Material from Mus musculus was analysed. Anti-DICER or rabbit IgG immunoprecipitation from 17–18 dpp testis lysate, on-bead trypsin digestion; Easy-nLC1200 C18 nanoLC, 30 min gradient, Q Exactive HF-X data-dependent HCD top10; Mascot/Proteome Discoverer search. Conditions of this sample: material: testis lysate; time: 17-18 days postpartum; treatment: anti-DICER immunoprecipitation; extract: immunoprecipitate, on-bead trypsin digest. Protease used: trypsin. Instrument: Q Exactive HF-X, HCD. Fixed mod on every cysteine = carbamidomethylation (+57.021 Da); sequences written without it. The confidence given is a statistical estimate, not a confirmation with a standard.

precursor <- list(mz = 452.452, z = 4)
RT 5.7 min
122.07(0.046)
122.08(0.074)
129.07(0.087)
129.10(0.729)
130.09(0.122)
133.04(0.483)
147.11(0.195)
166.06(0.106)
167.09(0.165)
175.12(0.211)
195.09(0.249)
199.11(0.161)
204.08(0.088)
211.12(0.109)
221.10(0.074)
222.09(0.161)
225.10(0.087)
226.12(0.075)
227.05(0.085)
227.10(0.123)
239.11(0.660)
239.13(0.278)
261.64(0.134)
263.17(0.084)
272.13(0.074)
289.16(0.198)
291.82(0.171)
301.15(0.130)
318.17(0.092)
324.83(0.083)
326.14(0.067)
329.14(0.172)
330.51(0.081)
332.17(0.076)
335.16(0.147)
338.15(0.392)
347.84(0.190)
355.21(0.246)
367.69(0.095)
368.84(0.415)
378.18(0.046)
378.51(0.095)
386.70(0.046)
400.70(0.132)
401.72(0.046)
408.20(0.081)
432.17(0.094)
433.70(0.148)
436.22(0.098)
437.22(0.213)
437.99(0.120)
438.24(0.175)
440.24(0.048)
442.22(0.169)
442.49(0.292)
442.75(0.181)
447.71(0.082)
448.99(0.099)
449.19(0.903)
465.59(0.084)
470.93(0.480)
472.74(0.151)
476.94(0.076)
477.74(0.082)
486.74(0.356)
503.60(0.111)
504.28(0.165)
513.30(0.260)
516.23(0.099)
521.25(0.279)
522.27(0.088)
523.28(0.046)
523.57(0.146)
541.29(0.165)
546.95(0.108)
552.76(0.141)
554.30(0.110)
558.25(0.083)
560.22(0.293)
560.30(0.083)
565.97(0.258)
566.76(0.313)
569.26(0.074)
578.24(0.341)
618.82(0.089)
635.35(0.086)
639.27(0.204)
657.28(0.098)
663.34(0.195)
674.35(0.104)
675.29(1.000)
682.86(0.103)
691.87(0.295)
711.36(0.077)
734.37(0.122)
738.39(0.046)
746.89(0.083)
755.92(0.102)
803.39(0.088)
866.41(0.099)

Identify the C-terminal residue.
Residue: arginine (R).

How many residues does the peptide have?
It has 15 residues.

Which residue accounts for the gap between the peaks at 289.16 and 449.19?
A gap of 160.03 fits cysteine (C) with carbamidomethylation, residue mass 160.03.

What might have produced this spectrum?
THSGQRPHACPECNR (high, 99%)

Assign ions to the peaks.
Imm-C(cam) 133.04 | y1 175.12 | a2 211.12 | b2-H2O 221.10 | y3(2+) 225.10 | b2 239.11 | y2-NH3 272.13 | y2 289.16 | b8(3+) 301.15 | b9(3+) 324.83 | b3 326.14 | y5-H2O(2+) 329.14 | y5(2+) 338.15 | b10(3+) 378.18 | y3-NH3 432.17 | b8-H2O(2+) 442.22 | y3 449.19 | b9-H2O(2+) 477.74 | b9(2+) 486.74 | y13(3+) 523.57 | b10-NH3(2+) 558.25 | y4-H2O 560.22 | b10(2+) 566.76 | y14(3+) 569.26 | y4 578.24 | y5-H2O 657.28 | y5 675.29

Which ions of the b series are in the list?
b2, b3, b8, b9 and b10.

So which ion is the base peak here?
Peak at m/z 675.29, assigned y5: the last 5 residues (PECNR), charge 1+.

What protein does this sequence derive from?
Zinc finger protein 48 (Znf48, Q3US17), residues 323 to 337.

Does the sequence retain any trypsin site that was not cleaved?
It has none.